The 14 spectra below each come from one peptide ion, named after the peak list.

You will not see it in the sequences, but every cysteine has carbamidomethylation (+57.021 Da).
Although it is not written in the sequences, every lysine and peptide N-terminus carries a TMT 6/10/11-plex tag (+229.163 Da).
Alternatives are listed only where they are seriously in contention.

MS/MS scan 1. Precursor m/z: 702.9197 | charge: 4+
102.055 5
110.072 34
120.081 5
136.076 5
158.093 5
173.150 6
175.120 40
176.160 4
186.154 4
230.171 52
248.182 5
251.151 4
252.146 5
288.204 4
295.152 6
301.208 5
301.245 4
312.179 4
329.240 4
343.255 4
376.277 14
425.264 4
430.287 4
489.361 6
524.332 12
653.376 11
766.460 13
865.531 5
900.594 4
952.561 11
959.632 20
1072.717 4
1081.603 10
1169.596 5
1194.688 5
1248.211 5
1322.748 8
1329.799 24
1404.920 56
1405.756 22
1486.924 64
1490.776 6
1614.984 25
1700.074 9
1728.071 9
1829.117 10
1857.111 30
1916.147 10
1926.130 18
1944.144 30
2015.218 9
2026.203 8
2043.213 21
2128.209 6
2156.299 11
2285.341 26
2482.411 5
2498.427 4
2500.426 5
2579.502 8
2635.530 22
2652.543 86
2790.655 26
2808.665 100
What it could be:
1) ALKENKDQLESVLEVLHR [99%]
Mods: only the fixed ones
Precursor error: +0.7 ppm
Backbone bonds with an ion: 13 of 17
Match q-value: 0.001
From protein: Pleckstrin homology domain-containing family A member 7 (PLEKHA7, Q6IQ23)
Order not shown by the fragments: L2-E4, N5-D7
Assignments: 102.055 Imm-E; 110.072 Imm-H; 158.093 y1-NH3; 175.120 y1; 230.171 whole tag; 251.151 LH internal; 295.152 y2-NH3; 301.208 b1; 312.179 y2; 425.264 y3; 524.332 y4; 653.376 y5; 766.460 y6; 865.531 y7; 900.594 b4; 952.561 y8; 1081.603 y9; 1194.688 y10; 1322.748 y11; 1486.924 b7; 1614.984 b8; 1700.074 a9; 1728.071 b9; 1829.117 a10; 1857.111 b10; 1916.147 a11; 1926.130 b11-H2O; 1944.144 b11; 2015.218 a12; 2026.203 b12-NH3; 2043.213 b12; 2156.299 b13; 2285.341 b14; 2808.665 precursor

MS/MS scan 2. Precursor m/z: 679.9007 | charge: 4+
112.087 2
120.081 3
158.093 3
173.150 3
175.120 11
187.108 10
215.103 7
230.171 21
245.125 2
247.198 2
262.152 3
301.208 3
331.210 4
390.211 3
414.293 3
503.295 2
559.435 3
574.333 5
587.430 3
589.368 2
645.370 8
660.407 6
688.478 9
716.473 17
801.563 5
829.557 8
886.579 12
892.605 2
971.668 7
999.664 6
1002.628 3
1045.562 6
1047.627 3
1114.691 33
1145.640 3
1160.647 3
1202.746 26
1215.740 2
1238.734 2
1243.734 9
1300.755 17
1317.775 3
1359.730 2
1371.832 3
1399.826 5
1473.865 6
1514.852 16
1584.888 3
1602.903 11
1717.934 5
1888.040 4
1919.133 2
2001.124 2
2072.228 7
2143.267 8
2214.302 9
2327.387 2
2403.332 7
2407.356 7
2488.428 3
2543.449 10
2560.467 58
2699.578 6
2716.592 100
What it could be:
1) KELGLDEGVDSLKAAIQSR [99%]
Mods: only the fixed ones
Precursor error: -0.1 ppm
Backbone bonds with an ion: 17 of 18
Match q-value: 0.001
From protein: DnaJ homolog subfamily C member 9 (DNAJC9, Q8WXX5)
Order not shown by the fragments: S11-L12
Assignments: 112.087 Imm-R-NH3; 158.093 y1-NH3; 175.120 y1; 187.108 VD-CO internal; 215.103 VD internal; 230.171 whole tag; 245.125 y2-NH3; 262.152 y2; 390.211 y3; 503.295 y4; 559.435 a1; 574.333 y5; 587.430 b1; 645.370 y6; 688.478 a2; 716.473 b2; 801.563 a3; 829.557 b3; 886.579 b4; 971.668 a5; 999.664 b5; 1002.628 y7; 1114.691 b6; 1202.746 y9; 1215.740 a7; 1243.734 b7; 1300.755 b8; 1317.775 y10; 1371.832 a9; 1399.826 b9; 1473.865 y12; 1514.852 b10; 1584.888 y13-H2O; 1602.903 y13; 1717.934 y14; 1888.040 y16; 2001.124 y17; 2072.228 b13; 2143.267 b14; 2214.302 b15; 2327.387 b16; 2716.592 precursor

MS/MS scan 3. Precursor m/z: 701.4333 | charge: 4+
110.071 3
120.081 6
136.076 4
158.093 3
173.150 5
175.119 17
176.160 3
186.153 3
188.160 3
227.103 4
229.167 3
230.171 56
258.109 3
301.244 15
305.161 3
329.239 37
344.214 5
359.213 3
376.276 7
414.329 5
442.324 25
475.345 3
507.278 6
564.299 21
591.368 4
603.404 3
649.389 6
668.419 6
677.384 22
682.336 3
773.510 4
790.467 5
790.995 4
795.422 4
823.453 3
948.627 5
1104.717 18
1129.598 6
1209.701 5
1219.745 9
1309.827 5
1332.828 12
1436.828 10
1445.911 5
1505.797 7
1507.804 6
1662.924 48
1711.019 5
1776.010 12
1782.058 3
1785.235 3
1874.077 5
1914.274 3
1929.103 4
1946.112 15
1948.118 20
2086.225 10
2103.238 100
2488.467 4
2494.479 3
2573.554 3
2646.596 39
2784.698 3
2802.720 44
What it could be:
1) ESQSVEEALKKLGIQVK [90%]
Mods: only the fixed ones
Precursor error: +0.1 ppm
Backbone bonds with an ion: 7 of 16
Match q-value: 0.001
From protein: GMP synthase [glutamine-hydrolyzing] (GMPS, P49915)
Order not shown by the fragments: S2-E6, A8-L12, G13-I14
Assignments: 230.171 whole tag; 359.213 b1; 376.276 y1; 475.345 y2; 603.404 y3; 773.510 y5; 1785.235 y10; 1914.274 y11; 2802.720 precursor

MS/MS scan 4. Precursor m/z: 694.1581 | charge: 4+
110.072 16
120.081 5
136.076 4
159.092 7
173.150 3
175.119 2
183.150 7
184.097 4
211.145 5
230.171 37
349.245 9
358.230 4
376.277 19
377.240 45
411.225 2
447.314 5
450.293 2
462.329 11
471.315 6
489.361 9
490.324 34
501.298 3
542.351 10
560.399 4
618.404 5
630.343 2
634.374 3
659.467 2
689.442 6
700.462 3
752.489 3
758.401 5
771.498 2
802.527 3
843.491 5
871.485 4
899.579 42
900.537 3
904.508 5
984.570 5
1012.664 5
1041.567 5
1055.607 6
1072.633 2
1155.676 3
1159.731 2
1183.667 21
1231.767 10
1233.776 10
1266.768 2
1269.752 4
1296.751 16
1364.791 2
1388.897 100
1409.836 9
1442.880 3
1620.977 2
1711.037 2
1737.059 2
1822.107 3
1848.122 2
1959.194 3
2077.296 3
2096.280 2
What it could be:
1) RDEQILAQLLPLLHGNVNGSK [99%]
Mods: only the fixed ones
Precursor error: +0.6 ppm
Backbone bonds with an ion: 13 of 20
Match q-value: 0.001
From protein: Chromatin assembly factor 1 subunit A (CHAF1A, Q13111)
Order not shown by the fragments: R1-D2, P11-L13, G15-V17, N18-S20
Assignments: 110.072 Imm-H; 230.171 whole tag; 376.277 y1; 501.298 b2; 630.343 b3; 634.374 y4; 758.401 b4; 843.491 a5; 871.485 b5; 904.508 y7; 984.570 b6; 1041.567 y8; 1055.607 b7; 1155.676 a8; 1183.667 b8; 1296.751 b9; 1364.791 y11; 1409.836 b10

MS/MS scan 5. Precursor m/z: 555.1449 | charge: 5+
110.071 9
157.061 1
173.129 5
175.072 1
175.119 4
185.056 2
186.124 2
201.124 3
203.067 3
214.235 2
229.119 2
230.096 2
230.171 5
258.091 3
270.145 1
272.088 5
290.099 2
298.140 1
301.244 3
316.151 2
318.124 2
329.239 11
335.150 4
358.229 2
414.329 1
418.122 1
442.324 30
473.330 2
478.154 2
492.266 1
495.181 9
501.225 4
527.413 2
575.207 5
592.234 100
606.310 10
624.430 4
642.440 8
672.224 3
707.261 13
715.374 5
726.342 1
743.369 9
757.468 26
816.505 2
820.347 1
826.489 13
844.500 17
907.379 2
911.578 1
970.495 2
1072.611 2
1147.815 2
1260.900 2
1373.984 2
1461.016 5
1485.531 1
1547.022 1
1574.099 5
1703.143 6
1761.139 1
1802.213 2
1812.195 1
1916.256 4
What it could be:
1) DFNHINVELSLLGKKK [99%]
Mods: only the fixed ones
Precursor error: +0.0 ppm
Backbone bonds with an ion: 11 of 15
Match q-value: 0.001
From protein: Large ribosomal subunit protein uL6 (RPL9, P32969)
Order not shown by the fragments: D1-F2, G13-K16
Assignments: 110.071 Imm-H; 230.171 whole tag; 492.266 b2; 606.310 b3; 715.374 a4; 726.342 b4-NH3; 743.369 b4; 970.495 b6; 1147.815 y4; 1260.900 y5; 1373.984 y6; 1461.016 y7; 1574.099 y8; 1703.143 y9; 1802.213 y10; 1916.256 y11

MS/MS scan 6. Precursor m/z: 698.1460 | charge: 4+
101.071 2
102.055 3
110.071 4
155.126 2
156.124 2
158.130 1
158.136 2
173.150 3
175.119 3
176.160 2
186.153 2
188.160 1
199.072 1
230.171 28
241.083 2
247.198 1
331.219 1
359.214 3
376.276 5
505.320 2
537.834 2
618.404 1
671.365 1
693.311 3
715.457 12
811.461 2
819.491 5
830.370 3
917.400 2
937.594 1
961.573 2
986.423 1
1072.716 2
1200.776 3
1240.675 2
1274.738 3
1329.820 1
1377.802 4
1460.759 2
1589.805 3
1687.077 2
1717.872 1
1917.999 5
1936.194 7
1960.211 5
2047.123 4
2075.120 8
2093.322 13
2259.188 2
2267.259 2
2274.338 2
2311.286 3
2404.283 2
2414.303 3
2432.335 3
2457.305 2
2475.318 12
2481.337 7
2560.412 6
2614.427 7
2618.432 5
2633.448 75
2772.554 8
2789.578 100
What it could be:
1) ESSCHSSVKEQKPLEK [99%]
Mods: only the fixed ones
Precursor error: -0.6 ppm
Backbone bonds with an ion: 12 of 15
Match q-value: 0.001
From protein: Serum response factor-binding protein 1 (SRFBP1, Q8NEF9)
Order not shown by the fragments: S2-C4, S7-V8
Assignments: 101.071 Imm-Q; 102.055 Imm-E; 110.071 Imm-H; 230.171 whole tag; 331.219 a1; 359.214 b1; 376.276 y1; 505.320 y2; 618.404 y3; 693.311 b4; 715.457 y4; 830.370 b5; 917.400 b6; 986.423 b7-H2O; 1072.716 y5; 1200.776 y6; 1329.820 y7; 1460.759 b9; 1589.805 b10; 1687.077 y8; 1717.872 b11; 1960.211 y11; 2047.123 a12; 2075.120 b12; 2267.259 b14-H2O; 2414.303 b15; 2789.578 precursor

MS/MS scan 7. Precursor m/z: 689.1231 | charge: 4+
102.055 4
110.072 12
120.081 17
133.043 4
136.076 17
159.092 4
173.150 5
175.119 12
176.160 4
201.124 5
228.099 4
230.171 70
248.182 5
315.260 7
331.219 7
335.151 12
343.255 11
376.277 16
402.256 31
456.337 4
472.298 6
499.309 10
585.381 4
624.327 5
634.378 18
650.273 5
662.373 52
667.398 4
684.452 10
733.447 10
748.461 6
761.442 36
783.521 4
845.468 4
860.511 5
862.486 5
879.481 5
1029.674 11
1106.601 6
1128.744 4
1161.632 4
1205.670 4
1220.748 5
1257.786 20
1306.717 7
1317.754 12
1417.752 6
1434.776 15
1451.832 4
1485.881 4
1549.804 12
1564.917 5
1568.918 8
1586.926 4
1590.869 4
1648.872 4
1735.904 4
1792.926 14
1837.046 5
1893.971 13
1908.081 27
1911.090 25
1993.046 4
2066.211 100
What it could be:
1) TAPYVVTGSVDQTVKVWECR [99%]
Mods: only the fixed ones
Precursor error: +0.3 ppm
Backbone bonds with an ion: 17 of 19
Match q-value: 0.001
From protein: Platelet-activating factor acetylhydrolase IB subunit beta (PAFAH1B1, P43034)
Order not shown by the fragments: K15-V16, W17-E18
Assignments: 102.055 Imm-E; 133.043 Imm-C(cam); 136.076 Imm-Y; 159.092 Imm-W; 175.119 y1; 230.171 whole tag; 331.219 b1; 335.151 y2; 402.256 b2; 499.309 b3; 634.378 a4; 650.273 y4; 662.373 b4; 733.447 a5; 761.442 b5; 860.511 b6; 1106.601 y6; 1205.670 y7; 1306.717 y8; 1417.752 y9-NH3; 1434.776 y9; 1549.804 y10; 1648.872 y11; 1735.904 y12; 1792.926 y13; 1893.971 y14; 1993.046 y15

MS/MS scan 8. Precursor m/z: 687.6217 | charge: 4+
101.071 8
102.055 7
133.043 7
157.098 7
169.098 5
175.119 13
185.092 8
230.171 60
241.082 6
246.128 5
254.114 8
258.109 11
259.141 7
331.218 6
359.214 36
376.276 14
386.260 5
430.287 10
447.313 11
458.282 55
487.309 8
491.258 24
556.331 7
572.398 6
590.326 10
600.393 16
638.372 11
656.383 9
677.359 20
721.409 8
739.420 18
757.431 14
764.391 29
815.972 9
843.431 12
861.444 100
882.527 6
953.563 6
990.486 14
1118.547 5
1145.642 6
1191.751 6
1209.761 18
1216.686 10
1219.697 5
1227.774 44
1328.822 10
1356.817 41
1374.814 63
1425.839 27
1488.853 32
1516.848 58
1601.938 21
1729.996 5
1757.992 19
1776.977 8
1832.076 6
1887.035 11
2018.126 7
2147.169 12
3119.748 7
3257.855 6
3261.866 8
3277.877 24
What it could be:
1) EVPTTLKECIQEPSSVSQTR [99%]
Mods: only the fixed ones
Precursor error: +0.0 ppm
Backbone bonds with an ion: 15 of 19
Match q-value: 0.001
From protein: Utrophin (UTRN, P46939)
Order not shown by the fragments: P3-T4, L6-K7, S17-T19
Assignments: 101.071 Imm-Q; 102.055 Imm-E; 133.043 Imm-C(cam); 157.098 PS-CO internal; 175.119 y1; 185.092 PS internal; 230.171 whole tag; 258.109 QE internal; 259.141 y2-NH3; 331.218 a1; 359.214 b1; 430.287 a2; 458.282 b2; 487.309 KE internal; 491.258 y4; 572.398 TLK internal; 590.326 y5; 600.393 LKE internal; 638.372 b4-H2O; 656.383 b4; 677.359 y6; 739.420 b5-H2O; 757.431 b5; 764.391 y7; 843.431 y8-H2O; 861.444 y8; 990.486 y9; 1118.547 y10; 1209.761 b7-H2O; 1227.774 b7; 1328.822 a8; 1356.817 b8; 1488.853 a9; 1516.848 b9; 1729.996 a11; 1757.992 b11; 1887.035 b12

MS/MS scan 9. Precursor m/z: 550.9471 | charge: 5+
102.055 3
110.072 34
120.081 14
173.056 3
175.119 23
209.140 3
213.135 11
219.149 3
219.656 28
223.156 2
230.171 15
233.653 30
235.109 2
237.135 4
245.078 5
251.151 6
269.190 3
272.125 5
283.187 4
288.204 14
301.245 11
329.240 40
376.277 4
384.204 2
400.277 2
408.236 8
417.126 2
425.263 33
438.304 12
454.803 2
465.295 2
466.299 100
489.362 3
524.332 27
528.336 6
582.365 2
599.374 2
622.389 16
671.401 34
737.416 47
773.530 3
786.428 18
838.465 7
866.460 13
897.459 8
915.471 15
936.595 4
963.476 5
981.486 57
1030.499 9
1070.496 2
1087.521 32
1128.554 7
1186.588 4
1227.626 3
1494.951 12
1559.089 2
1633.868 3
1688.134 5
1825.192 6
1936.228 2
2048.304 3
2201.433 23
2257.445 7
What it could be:
1) VAQAQAQHELEIKKLK [90%]
Mods: only the fixed ones
Precursor error: +0.1 ppm
Backbone bonds with an ion: 9 of 15
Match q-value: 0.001
From protein: Centrosomal protein of 131 kDa (CEP131, Q9UPN4)
Order not shown by the fragments: Q5-Q7, L10-K14
Assignments: 102.055 Imm-E; 110.072 Imm-H; 230.171 whole tag; 301.245 a1; 329.240 b1; 376.277 y1; 400.277 b2; 489.362 y2; 528.336 b3; 599.374 b4; 1559.089 y7; 1688.134 y8; 1825.192 y9; 1936.228 y10-NH3

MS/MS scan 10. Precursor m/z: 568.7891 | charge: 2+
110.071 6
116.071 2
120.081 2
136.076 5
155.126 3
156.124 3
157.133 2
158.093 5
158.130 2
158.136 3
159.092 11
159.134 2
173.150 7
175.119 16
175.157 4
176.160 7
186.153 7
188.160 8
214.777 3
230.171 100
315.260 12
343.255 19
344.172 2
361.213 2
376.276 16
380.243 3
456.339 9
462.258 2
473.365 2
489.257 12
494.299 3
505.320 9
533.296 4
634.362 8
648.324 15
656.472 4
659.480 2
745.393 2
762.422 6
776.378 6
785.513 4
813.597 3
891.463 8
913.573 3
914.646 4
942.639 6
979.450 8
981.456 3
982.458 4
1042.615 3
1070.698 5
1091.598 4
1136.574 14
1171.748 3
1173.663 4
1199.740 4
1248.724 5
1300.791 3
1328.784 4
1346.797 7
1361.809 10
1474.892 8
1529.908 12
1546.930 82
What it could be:
1) MTADQWR [90%]
Mods: only the fixed ones
Precursor error: -0.9 ppm
Backbone bonds with an ion: 6 of 6
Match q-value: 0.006
From protein: Centrosomal protein CCDC61 (CCDC61, Q9Y6R9)
Order not shown by the fragments: none
Assignments: 158.093 y1-NH3; 159.092 Imm-W; 175.119 y1; 230.171 whole tag; 344.172 y2-NH3; 361.213 b1; 462.258 b2; 489.257 y3; 533.296 b3; 648.324 b4; 776.378 b5; 1136.574 precursor

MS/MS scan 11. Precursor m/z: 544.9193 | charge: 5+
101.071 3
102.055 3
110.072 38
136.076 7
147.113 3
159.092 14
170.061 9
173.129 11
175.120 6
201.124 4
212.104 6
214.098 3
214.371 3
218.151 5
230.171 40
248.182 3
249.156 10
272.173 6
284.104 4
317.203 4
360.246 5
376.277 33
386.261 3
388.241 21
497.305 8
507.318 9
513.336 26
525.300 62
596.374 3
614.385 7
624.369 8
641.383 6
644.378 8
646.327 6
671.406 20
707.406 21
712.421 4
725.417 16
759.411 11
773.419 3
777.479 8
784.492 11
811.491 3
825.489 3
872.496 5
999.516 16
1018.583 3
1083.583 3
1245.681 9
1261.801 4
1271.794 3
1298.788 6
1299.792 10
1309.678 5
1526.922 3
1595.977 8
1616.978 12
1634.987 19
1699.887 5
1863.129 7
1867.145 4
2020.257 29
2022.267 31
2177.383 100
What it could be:
1) SAHVTVSGGTPKGEAVLGTHK [99%]
Mods: only the fixed ones
Precursor error: +0.4 ppm
Backbone bonds with an ion: 10 of 20
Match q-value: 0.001
From protein: Nucleolar and spindle-associated protein 1 (NUSAP1, Q9BXS6)
Order not shown by the fragments: V6-V16
Assignments: 102.055 Imm-E; 110.072 Imm-H; 230.171 whole tag; 317.203 b1; 360.246 a2; 376.277 y1; 388.241 b2; 497.305 a3; 513.336 y2; 525.300 b3; 596.374 y3-H2O; 614.385 y3; 624.369 b4; 641.383 PKGE internal; 671.406 y4; 707.406 b5-H2O; 712.421 PKGEA internal; 725.417 b5; 784.492 y5; 811.491 PKGEAV internal

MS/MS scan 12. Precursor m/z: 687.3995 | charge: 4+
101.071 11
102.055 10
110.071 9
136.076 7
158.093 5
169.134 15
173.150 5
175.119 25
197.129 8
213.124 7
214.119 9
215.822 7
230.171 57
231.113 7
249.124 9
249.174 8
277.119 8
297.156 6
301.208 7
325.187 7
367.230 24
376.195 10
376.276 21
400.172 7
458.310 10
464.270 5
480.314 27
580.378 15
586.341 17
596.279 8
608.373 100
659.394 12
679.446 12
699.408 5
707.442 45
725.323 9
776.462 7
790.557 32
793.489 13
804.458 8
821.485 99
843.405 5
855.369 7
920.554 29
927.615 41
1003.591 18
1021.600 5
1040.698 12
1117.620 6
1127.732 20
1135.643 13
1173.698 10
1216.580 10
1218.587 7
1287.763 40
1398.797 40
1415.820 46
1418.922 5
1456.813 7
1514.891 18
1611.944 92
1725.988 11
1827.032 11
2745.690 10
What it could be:
1) HLQVNVTNPVQCSLHGKK [99%]
Mods: only the fixed ones
Precursor error: +0.3 ppm
Backbone bonds with an ion: 16 of 17
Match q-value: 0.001
From protein: Unconventional myosin-Id (MYO1D, O94832)
Order not shown by the fragments: G16-K17
Assignments: 101.071 Imm-Q; 110.071 Imm-H; 169.134 PV-CO internal; 197.129 PV internal; 214.119 VN internal; 230.171 whole tag; 325.187 PVQ internal; 367.230 b1; 376.276 y1; 480.314 b2; 580.378 a3; 608.373 b3; 679.446 a4; 699.408 y8-H2O++; 707.442 b4; 790.557 y3; 793.489 a5; 804.458 b5-NH3; 821.485 b5; 920.554 b6; 927.615 y4; 1003.591 b7-H2O; 1021.600 b7; 1040.698 y5; 1127.732 y6; 1135.643 b8; 1287.763 y7; 1398.797 y8-NH3; 1415.820 y8; 1514.891 y9; 1611.944 y10; 1725.988 y11; 1827.032 y12

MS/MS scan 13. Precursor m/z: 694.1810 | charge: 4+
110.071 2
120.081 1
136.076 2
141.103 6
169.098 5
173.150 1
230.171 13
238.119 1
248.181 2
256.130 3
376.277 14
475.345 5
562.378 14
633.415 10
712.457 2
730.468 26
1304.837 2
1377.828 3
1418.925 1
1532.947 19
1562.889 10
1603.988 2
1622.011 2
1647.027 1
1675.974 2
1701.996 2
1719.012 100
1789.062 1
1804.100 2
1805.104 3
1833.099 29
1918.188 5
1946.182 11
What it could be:
1) MKTQKLDADLLVPASVK [99%]
Mods: only the fixed ones
Precursor error: -0.3 ppm
Backbone bonds with an ion: 9 of 16
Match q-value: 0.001
From protein: PH-interacting protein (PHIP, Q8WWQ0)
Order not shown by the fragments: M1-K5, L6-D7, L10-V12
Assignments: 141.103 PA-CO internal; 169.098 PA internal; 230.171 whole tag; 238.119 PAS-H2O internal; 256.130 PAS internal; 376.277 y1; 475.345 y2; 562.378 y3; 633.415 y4; 712.457 y5-H2O; 730.468 y5; 1304.837 b5; 1532.947 b7; 1603.988 b8; 1701.996 b9-NH3; 1719.012 b9

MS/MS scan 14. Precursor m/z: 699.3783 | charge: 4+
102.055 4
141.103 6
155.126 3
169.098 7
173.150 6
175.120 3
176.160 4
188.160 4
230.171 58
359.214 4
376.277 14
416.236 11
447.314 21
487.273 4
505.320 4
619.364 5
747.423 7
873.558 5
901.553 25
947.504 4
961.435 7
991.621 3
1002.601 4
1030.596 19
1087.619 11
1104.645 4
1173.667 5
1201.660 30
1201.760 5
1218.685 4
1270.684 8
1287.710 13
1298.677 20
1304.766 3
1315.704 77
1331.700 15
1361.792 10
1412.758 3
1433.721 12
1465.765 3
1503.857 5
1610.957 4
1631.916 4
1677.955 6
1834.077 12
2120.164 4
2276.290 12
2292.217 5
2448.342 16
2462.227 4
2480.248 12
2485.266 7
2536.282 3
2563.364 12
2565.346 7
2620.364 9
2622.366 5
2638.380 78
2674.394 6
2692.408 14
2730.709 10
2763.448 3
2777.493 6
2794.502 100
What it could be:
1) EETQEDKDCPIKEEK [90%]
Mods: only the fixed ones
Precursor error: -1.3 ppm
Backbone bonds with an ion: 7 of 14
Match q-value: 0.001
From protein: Tyrosine-protein phosphatase non-receptor type 1 (PTPN1, P18031)
Order not shown by the fragments: E2-D6, K7-D8, P10-I11, K12-E13
Assignments: 102.055 Imm-E; 230.171 whole tag; 359.214 b1; 376.277 y1; 505.320 y2; 961.435 b6; 991.621 y4; 1201.760 y6; 1361.792 y7; 1433.721 b8; 1834.077 y9; 2794.502 precursor

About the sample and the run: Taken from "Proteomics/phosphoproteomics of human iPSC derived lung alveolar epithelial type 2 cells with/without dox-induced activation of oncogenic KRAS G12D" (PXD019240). Organism: Homo sapiens. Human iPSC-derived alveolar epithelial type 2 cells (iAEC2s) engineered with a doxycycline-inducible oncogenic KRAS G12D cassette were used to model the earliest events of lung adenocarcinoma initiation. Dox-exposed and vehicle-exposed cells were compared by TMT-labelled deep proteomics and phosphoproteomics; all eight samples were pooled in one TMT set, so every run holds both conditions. Digestion protease: trypsin. The measurements were made on Q Exactive HF-X. Processing: isotope clusters collapsed and converted to charge 1; other peaks left as measured.